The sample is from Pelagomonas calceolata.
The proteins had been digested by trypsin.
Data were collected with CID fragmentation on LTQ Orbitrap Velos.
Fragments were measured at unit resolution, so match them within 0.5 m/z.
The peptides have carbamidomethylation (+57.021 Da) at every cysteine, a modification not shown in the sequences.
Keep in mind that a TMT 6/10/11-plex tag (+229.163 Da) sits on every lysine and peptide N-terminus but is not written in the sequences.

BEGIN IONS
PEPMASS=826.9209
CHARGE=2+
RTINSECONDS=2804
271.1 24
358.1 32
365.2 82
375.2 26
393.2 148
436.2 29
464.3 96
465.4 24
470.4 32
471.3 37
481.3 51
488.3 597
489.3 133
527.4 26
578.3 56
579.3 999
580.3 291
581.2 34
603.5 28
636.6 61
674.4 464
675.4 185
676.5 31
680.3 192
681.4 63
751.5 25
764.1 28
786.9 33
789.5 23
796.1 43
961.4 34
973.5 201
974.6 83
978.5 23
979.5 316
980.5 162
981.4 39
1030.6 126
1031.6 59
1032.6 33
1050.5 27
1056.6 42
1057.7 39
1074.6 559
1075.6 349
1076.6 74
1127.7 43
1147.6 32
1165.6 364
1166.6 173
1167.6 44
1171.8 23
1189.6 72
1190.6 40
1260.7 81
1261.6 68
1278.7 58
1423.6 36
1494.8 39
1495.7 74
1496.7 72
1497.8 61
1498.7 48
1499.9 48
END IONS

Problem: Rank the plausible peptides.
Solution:
#1 YADTPSDADISLR, 99%

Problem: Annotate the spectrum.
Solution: 579.3 -> b(3), 488.3 -> y(4), 1074.6 -> y(10), 674.4 -> y(6), 1165.6 -> b(9), 1075.6 -> y(10) isotope, 979.5 -> b(7), 580.3 -> b(3) isotope, 973.5 -> y(9), 680.3 -> b(4), 675.4 -> y(6) isotope, 1166.6 -> b(9) isotope, 980.5 -> b(7) isotope, 393.2 -> b(1), 489.3 -> y(4) isotope, 464.3 -> b(2), 974.6 -> y(9) isotope, 365.2 -> a(1), 1260.7 -> y(12), 1189.6 -> y(11), 681.4 -> b(4) isotope, 1278.7 -> b(10), 1056.6 -> y(10)-H2O, 1190.6 -> y(11) isotope, 471.3 -> y(4)-NH3, 961.4 -> b(7)-H2O, 358.1 -> y(3)-NH3, 470.4 -> y(4)-H2O, 1147.6 -> b(9)-H2O, 603.5 -> y(5), 1050.5 -> b(8), 375.2 -> y(3), 465.4 -> b(2) isotope, 789.5 -> y(7)

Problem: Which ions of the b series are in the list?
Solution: b1, b2, b3, b4, b7, b8, b9 and b10.

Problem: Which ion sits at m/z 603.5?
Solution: m/z: 603.5 | Ion: y(5) | Description: the last 5 residues (DISLR), charge 1+

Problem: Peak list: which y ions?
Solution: y3, y4, y5, y6, y7, y9, y10, y11 and y12.

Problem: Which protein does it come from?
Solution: glutamate synthase (ferredoxin) (PCAL00307_LOCUS14131, A0A7S3ZZ22), residues 965 to 977 (shared; other genes: 1).